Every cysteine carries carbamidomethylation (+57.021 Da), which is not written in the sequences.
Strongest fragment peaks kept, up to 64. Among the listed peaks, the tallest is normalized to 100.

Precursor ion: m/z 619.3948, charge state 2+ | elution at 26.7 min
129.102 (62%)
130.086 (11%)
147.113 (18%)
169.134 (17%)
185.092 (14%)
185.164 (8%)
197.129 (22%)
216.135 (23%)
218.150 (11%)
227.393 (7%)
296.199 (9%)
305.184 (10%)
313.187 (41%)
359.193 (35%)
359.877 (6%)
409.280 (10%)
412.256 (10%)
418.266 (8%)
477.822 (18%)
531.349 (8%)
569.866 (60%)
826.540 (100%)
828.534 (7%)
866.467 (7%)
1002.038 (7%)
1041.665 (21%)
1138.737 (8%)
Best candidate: VPSKPVVILSAK
Conf.: 0.99
PTMs: none | Elemental formula: C58H104N14O15 | Theoretical neutral mass: 1236.7806 Da | Precursor error: -4.4 ppm | Intensity explained: 85% | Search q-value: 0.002 | Protein's organism: Escherichia coli | Precursor neutral mass: 1236.775 Da | Cleavage: one end was not made by the enzyme | Order taken from the database: P5-V7
Ion assignments: y1-H2O (129.102) | y1-NH3 (130.086) | y1 (147.113) | a2 (169.134) | int PS (185.092) | b2 (197.129) | int SK (216.135) | y2 (218.150) | int PVV (296.199) | y3 (305.184) | int PSK (313.187) | int PVVI (409.280) | b4 (412.256) | y4 (418.266) | y9^2+ (477.822) | y5 (531.349) | y11^2+ (569.866) | y8 (826.540) | y10 (1041.665)

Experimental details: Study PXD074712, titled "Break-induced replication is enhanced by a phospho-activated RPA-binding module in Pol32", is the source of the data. The study's record names Escherichia coli and Saccharomyces cerevisiae. Conditions of this sample: material: recombinant Trx-Pol32 RBM (aa 248-264) fusion protein expressed in E. coli; treatment: in vitro kinase reaction with TAP-tagged Cdc5. The proteins had been digested by trypsin. Note that the data were acquired on Orbitrap Exploris 480 with HCD fragmentation.